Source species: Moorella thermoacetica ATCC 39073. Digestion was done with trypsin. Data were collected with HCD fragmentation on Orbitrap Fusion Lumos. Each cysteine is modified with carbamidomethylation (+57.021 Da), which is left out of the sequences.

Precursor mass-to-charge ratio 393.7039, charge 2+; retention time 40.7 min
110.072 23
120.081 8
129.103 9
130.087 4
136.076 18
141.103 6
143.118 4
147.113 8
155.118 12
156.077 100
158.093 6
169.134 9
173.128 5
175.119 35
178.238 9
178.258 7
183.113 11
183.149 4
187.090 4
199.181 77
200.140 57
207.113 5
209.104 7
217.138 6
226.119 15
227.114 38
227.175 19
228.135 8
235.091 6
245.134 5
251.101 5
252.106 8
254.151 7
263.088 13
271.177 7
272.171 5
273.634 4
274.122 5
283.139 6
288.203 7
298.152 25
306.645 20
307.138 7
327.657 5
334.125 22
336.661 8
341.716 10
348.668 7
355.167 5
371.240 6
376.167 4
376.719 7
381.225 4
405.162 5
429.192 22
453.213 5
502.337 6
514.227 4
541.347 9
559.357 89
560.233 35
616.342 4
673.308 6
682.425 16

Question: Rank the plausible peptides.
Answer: LLMMAAH (confident)

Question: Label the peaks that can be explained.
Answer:
  156.077 y1
  227.114 y2
  298.152 y3
  429.192 y4
  560.233 y5
  227.175 b2
  209.104 y2-H2O
  199.181 a2
  274.122 internal MAA
  334.125 internal MMA
  405.162 internal MMAA
  110.072 imm(H)

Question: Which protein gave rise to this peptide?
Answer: DNA-directed RNA polymerase subunit beta' (rpoC, Q2RFP0), residues 471 to 477; the same sequence is also encoded elsewhere (other genes: 1).

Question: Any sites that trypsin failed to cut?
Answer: Zero.

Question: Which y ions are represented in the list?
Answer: y1, y2, y3, y4 and y5.

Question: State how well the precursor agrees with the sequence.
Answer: We calculate m/z 393.7037, so the error is +0.6 ppm.